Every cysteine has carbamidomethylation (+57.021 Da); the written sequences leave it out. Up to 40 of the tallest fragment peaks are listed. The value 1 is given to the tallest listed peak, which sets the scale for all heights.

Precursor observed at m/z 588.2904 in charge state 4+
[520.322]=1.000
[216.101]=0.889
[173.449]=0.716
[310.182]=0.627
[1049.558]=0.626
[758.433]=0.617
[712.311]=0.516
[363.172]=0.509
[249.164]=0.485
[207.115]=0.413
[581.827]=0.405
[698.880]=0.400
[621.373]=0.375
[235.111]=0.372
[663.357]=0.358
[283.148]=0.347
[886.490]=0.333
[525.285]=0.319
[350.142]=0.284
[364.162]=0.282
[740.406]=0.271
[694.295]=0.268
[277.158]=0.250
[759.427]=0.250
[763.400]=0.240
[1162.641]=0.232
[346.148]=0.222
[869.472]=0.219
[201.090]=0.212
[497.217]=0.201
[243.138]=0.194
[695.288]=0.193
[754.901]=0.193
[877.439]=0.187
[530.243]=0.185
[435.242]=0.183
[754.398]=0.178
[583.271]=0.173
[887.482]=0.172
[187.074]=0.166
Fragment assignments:
y2 +YK: 310.182
y4 +PL: 520.322
y5 +T: 621.373
y6 +H: 758.433
y7 +Q: 886.490
y8 +Y: 1049.558
y8(2+): 525.285
y9 +L: 1162.641
y9(2+): 581.827
y10(2+) +Y: 663.357
y11(2+) +A: 698.880
y12(2+) +E: 763.400
b2 +SQ: 216.101
b3 +F: 363.172
b6 +YGE: 712.311
y7-NH3: 869.472
y7-NH3(2+): 435.242
y12-H2O(2+): 754.398
b3-NH3: 346.148
b6-H2O: 694.295
internal GE: 187.074
internal EA: 201.090
internal AY-CO: 207.115
internal AY: 235.111
internal EI: 243.138
internal YL-CO: 249.164
internal YL: 277.158
internal YGE: 350.142
internal YQHT: 530.243
y12-H2O(2+) M+1: 754.901
What it could be: {"SQFYGEIEAYLYQHTPLYK": 0.99}
Modifications: none
Formula: C112H156N24O32
Theoretical neutral mass: 2349.1317 Da
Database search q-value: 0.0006
Protein: Major outer membrane protein (HMPREF0397_1003, D5RCR8)
Location: 261-279
Observed mass: 2349.132 Da

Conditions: Source species: Fusobacterium nucleatum subsp. nucleatum ATCC 23726. Conditions of this sample: strain: ATCC 23726. The proteins were cleaved with trypsin. Fragmentation was carried out by HCD, with Orbitrap Fusion as the instrument.